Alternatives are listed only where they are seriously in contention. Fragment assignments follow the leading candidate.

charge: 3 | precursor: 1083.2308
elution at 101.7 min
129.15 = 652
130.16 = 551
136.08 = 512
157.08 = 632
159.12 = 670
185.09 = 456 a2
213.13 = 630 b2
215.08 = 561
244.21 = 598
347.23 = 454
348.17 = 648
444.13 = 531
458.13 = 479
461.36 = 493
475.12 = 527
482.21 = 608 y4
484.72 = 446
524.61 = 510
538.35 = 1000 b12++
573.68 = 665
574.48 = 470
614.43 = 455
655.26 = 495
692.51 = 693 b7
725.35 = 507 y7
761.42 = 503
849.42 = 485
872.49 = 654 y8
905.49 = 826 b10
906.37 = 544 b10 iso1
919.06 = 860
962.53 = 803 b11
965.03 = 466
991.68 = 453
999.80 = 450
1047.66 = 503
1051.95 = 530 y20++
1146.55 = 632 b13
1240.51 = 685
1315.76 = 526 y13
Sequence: VLIHAASGGVGLAAIQM(+15.99)AQQSGAEVFATASTFK, probability 0.90
PTMs: oxidation on M17; Calculated monoisotopic mass: 3246.6707 Da; Precursor mass error: -0.0 ppm; Intensity explained: 36%; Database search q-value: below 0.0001; Organism: Mycolicibacterium smegmatis

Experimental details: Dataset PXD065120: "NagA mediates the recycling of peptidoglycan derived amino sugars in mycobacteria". The sample comes from Mycolicibacterium smegmatis. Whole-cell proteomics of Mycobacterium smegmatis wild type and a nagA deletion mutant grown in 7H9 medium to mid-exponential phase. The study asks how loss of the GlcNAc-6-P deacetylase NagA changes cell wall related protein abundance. Protease: trypsin. The peptides were measured on Orbitrap Fusion. Low-resolution MS/MS; allow 0.5 m/z on fragment masses.